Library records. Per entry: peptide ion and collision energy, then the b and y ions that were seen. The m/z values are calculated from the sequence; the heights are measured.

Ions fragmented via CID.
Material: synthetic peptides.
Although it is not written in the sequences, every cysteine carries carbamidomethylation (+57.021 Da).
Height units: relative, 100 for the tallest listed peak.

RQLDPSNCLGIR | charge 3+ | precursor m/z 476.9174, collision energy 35
175.119	6	y1
229.658	6	y4^2
288.203	6	y2
305.669	4	b5^2
309.673	6	y5^2
345.224	55	y3
349.185	15	b6^2
366.695	21	y6^2
398.251	11	b3
406.206	13	b7^2
410.211	4	y7^2
458.309	66	y4
486.222	83	b8^2
513.278	30	b4
516.251	4	y9^2
542.764	100	b9^2
571.275	11	b10^2
572.793	4	y10^2
618.339	23	y5
627.817	15	b11^2
697.363	11	b6
732.382	17	y6
811.406	2	b7

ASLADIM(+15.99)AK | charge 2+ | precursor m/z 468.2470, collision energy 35
147.113	3	y1
159.076	8	b2
218.150	3	y2
272.160	14	b3
343.198	24	b4
365.185	11	y3
389.212	100	y7^2
432.728	17	y8^2
478.269	18	y4
571.309	5	b6
593.296	67	y5
664.333	95	y6
718.344	3	b7
777.417	39	y7
789.381	5	b8
864.450	2	y8

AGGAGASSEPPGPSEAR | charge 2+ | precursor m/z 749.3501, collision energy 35
385.183	3	b6
472.215	2	b7
559.247	4	b8
616.305	2	y6
621.291	2	y13^2
685.321	2	y15^2
688.290	30	b9
713.358	6	y7
785.342	2	b10
810.410	100	y8
939.417	9	b12
1026.485	8	y10
1113.517	11	y11
1184.554	2	y12
1241.576	1	y13
1323.581	1	b16

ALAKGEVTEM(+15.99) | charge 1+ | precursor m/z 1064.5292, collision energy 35
384.261	4	b4
396.144	5	y3
441.282	4	b5
495.212	5	y4
570.325	24	b6
624.255	4	y5
669.393	73	b7
681.276	11	y6
770.441	27	b8
809.371	30	y7
880.408	29	y8
899.483	100	b9
993.492	2	y9

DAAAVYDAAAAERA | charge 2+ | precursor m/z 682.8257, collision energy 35
246.156	5	y2
258.108	7	b3
329.146	15	b4
330.177	1	y7^2
375.199	11	y3
428.214	26	b5
446.236	22	y4
517.273	24	y5
518.757	5	y10^2
588.310	14	y6
589.794	4	y12^2
591.277	8	b6
638.302	100	b13^2
659.347	6	y7
706.304	3	b7
774.374	14	y8
777.341	9	b8
848.378	31	b9
919.416	23	b10
937.437	51	y9
990.453	11	b11
1036.506	15	y10
1107.543	5	y11
1119.495	11	b12

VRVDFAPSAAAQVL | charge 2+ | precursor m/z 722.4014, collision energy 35
231.170	1	y2
359.229	1	y3
430.266	2	y4
470.272	3	b4
472.253	1	b9^2
501.303	2	y5
507.772	6	b10^2
543.291	11	b11^2
572.340	2	y6
607.320	27	b12^2
617.341	5	b5
656.854	100	b13^2
659.372	2	y7
672.867	6	y13^2
688.378	21	b6
756.425	15	y8
785.430	1	b7
827.462	3	y9
872.462	2	b8
943.500	7	b9
974.531	2	y10
1014.537	8	b10
1085.574	6	b11
1188.626	1	y12
1213.632	8	b12

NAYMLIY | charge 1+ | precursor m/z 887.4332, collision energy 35
349.151	5	b3
408.249	1	y3
480.191	6	b4
539.290	2	y4
593.275	42	b5
702.353	1	y5
706.359	100	b6